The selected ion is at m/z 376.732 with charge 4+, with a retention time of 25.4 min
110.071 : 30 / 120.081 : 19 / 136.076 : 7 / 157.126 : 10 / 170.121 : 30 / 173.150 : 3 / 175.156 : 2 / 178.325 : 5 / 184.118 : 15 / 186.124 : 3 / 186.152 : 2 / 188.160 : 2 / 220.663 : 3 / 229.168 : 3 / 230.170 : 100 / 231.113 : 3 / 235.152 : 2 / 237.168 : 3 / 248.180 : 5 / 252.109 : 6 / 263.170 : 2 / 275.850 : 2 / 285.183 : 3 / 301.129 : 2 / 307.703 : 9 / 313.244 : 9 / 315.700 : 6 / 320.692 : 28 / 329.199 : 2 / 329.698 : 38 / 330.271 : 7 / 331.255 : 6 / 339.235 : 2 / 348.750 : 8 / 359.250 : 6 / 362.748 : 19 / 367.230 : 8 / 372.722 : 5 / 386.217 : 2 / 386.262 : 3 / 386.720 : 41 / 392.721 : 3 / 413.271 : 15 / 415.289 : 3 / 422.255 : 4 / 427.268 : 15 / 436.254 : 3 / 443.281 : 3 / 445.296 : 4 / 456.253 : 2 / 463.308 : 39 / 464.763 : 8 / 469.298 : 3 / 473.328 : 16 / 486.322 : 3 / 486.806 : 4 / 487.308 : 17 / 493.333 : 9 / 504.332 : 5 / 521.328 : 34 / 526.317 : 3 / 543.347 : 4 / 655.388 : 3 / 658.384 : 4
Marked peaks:
y2 +SK[TMT6plex]: 463.308
b2 +K[TMT6plex]Y: 521.328
b3 +H: 658.384
b3++: 329.698
b4++ +N: 386.720
b5++ +V: 436.254
b6++ +G: 464.763
y1-NH3: 359.250
y2-H2O: 445.296
b3-H2O++: 320.692
b6-NH3++: 456.253
a1: 330.271
a2: 493.333
Imm-H: 110.071
Imm-Y: 136.076
tag ion: 230.170
Likeliest peptide: K[TMT6plex]YHNVGLSK[TMT6plex], probability 45% or [TMT6plex]-KYHNVGLSK[TMT6plex], probability 25%
Positional isomers that this scan does not fully resolve.

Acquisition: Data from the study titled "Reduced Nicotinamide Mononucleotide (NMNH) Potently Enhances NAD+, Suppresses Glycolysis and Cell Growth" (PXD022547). The sample is from Homo sapiens. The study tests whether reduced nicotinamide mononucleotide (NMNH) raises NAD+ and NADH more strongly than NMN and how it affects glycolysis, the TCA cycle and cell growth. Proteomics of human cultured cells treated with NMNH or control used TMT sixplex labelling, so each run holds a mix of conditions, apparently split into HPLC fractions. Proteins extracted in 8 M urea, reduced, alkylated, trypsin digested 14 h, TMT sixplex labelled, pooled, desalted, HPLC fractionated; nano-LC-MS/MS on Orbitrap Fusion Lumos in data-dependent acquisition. The protease here was trypsin. The instrument in this experiment was Orbitrap Fusion Lumos; ions were fragmented by HCD.